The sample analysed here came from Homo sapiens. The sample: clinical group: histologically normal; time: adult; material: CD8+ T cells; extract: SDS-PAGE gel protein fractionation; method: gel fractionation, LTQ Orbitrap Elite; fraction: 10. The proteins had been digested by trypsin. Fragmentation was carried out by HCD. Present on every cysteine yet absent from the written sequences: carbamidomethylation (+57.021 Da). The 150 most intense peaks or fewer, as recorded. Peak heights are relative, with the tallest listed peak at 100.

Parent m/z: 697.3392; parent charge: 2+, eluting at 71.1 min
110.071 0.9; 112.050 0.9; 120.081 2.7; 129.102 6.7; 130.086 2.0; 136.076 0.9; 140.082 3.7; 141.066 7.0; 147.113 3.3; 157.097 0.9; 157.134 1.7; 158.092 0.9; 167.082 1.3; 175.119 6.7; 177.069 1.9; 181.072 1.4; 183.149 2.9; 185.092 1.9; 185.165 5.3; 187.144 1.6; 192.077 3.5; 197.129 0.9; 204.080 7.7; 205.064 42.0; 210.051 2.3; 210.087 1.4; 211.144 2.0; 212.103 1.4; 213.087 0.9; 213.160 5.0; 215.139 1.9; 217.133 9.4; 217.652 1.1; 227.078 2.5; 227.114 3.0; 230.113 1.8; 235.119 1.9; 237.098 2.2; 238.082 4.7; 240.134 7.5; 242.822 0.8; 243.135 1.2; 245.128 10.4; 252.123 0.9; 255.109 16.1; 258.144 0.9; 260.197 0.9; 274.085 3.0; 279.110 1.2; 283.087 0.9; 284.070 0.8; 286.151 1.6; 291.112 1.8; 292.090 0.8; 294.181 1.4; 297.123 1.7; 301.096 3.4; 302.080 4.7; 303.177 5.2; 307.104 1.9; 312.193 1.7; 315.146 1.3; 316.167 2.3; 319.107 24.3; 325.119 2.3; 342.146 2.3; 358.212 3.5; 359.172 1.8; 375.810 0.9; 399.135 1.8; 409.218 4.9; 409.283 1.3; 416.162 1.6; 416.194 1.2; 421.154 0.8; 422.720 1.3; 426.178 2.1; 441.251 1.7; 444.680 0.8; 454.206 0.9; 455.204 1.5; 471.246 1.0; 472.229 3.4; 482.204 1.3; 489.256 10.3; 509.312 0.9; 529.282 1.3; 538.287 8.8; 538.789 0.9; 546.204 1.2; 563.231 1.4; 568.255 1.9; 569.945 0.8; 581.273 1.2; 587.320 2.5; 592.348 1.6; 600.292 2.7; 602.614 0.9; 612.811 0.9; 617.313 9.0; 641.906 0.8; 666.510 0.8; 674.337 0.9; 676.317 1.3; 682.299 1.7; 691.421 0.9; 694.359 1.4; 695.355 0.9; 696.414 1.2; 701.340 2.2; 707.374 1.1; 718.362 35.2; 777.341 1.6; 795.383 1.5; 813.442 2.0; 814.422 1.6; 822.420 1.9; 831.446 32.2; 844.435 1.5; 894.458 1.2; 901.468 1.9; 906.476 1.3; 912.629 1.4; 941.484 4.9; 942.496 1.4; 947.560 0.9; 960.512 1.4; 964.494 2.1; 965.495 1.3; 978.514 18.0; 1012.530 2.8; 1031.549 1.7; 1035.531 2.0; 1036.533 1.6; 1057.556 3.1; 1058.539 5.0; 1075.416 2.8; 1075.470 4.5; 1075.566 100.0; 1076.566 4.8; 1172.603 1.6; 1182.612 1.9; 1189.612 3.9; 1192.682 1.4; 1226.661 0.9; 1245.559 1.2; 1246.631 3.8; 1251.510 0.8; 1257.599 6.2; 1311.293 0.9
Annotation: 175.119 is y1, 303.177 is y2, 489.256 is y3, 617.313 is y4, 718.362 is y5, 831.446 is y6, 978.514 is y7, 1075.566 is y8, 538.287 is y8^2+, 1189.612 is y9, 1246.631 is y10, 205.064 is b2, 319.107 is b3, 416.162 is b4, 563.231 is b5, 676.317 is b6, 158.092 is y1-NH3, 286.151 is y2-NH3, 471.246 is y3-H2O, 472.229 is y3-NH3, 600.292 is y4-NH3, 701.340 is y5-NH3, 813.442 is y6-H2O, 814.422 is y6-NH3, 960.512 is y7-H2O, 1057.556 is y8-H2O, 1058.539 is y8-NH3, 529.282 is y8-H2O^2+, 141.066 is b2-CH4SO, 255.109 is b3-CH4SO, 301.096 is b3-H2O, 302.080 is b3-NH3, 399.135 is b4-NH3, 546.204 is b5-NH3, 177.069 is a2, 291.112 is a3, 187.144 is int(LT-CO), 197.129 is int(LT-H2O), 212.103 is int(NP), 215.139 is int(LT), 217.133 is int(PF-CO), 230.113 is int(TQ), 245.128 is int(PF), 315.146 is int(QW), 358.212 is int(PFL), 359.172 is int(NPF), 416.194 is int(TQW), 587.320 is int(PFLTQ), 120.081 is Imm-F, 538.789 is y8^2+ isotope, 1076.566 is y8 isotope
Peptide: M[Oxidation]GNPFLTQWQR
Certainty: almost certain
Mods: oxidation on M1 | Monoisotopic mass: 1392.6609 Da | Measured neutral mass: 1392.664 Da | Stretches of unproven order: none